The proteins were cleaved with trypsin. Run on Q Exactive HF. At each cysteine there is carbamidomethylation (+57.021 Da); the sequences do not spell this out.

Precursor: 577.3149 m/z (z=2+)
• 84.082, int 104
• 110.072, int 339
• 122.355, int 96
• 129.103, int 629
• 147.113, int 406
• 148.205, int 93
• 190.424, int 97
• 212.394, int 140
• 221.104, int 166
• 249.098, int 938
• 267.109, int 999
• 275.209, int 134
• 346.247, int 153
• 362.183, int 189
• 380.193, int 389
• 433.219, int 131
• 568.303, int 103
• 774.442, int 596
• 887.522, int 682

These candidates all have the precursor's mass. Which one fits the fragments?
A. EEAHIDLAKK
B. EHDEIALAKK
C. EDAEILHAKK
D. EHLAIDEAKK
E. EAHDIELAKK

D.

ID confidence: 99%
Fragment annotation: [(84.08, "imm. K-17"), (110.07, "imm. H"), (129.10, "y1-18"), (147.11, "y1"), (249.10, "b2-18"), (267.11, "b2"), (275.21, "y2"), (346.25, "y3"), (362.18, "b3-18"), (380.19, "b3"), (433.22, "b4-18"), (568.30, "parent-18^2"), (774.44, "y7"), (887.52, "y8")]